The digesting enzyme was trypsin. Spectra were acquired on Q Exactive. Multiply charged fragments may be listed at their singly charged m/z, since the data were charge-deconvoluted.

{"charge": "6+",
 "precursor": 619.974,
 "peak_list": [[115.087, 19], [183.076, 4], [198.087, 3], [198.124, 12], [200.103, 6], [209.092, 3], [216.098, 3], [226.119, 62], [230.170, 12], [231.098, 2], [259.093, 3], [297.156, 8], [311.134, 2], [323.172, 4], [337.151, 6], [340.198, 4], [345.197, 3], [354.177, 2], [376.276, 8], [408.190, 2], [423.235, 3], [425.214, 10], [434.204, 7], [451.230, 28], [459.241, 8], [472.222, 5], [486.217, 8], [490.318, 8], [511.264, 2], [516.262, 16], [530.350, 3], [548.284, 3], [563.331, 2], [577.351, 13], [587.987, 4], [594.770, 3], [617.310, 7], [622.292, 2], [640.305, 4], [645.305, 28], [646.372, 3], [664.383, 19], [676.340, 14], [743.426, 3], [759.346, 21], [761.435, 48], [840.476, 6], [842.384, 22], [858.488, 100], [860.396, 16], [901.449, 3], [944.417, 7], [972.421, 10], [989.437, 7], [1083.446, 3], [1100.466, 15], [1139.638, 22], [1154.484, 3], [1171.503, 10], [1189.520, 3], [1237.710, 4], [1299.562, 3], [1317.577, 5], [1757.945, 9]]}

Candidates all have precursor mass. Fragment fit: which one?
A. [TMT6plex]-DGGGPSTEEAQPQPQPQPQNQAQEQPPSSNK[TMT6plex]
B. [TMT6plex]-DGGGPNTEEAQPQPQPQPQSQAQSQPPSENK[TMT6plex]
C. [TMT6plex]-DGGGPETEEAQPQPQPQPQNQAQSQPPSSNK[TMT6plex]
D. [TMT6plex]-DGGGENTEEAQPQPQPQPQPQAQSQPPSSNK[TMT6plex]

Final answer: D, [TMT6plex]-DGGGENTEEAQPQPQPQPQPQAQSQPPSSNK[TMT6plex].

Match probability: 0.99
Peaks accounted for: 858.49 y6, 226.12 int(QP), 761.44 y5, 451.23 int(QPQP), 645.31 b5, 842.38 b7-H2O, 759.35 b6, 664.38 y4, 860.40 b7, 516.26 b4, 1100.47 b9-H2O, 676.34 int(PQPQPQ), 577.35 y3, 198.12 int(QP-CO), 230.17 whole tag, 1171.50 b10-H2O, 425.21 int(AQPQ), 459.24 b3, 376.28 y1, 490.32 y2, 297.16 int(AQP), 989.44 b8, 617.31 a5, 200.10 int(AQ), 840.48 y6-H2O, 1317.58 b11, 640.31 int(PQAQSQ), 323.17 int(PQP), 646.37 y4-H2O, 198.09 int(NT-H2O), 1189.52 b10, 216.10 int(NT), 259.09 int(EE), 1299.56 b11-H2O, 548.28 int(PQPQP), 743.43 y5-H2O, 345.20 b1, 231.10 int(TE), 354.18 int(QPQ)